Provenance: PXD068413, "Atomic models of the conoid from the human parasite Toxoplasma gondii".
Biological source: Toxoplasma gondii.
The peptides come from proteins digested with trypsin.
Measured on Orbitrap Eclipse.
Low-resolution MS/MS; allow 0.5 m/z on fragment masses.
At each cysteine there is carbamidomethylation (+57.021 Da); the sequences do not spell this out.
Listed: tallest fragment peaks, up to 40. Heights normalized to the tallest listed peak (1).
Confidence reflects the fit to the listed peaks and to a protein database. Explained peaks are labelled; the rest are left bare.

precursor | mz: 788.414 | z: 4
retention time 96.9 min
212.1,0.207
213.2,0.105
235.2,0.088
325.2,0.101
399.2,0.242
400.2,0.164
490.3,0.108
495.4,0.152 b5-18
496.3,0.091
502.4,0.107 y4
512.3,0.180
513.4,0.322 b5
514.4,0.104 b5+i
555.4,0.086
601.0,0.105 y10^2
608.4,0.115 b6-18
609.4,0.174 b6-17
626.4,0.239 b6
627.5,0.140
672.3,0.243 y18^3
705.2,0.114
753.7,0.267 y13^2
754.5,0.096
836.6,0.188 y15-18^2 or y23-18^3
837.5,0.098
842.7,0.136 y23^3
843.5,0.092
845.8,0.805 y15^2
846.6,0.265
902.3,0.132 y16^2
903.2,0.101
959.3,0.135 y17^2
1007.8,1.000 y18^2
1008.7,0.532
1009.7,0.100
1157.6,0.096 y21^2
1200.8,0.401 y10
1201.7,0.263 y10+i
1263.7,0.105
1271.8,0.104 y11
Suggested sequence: IANTLIPDADLPNLPSPHAPEEDLDLTLR
Match probability: 90%
PTMs: none; Explained intensity: 63%; Bonds covered: 11 of 28; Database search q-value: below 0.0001; Protein: Uncharacterized protein (TGME49_291880, S8EXB5); Species: Toxoplasma gondii; Measured neutral mass: 3149.627 Da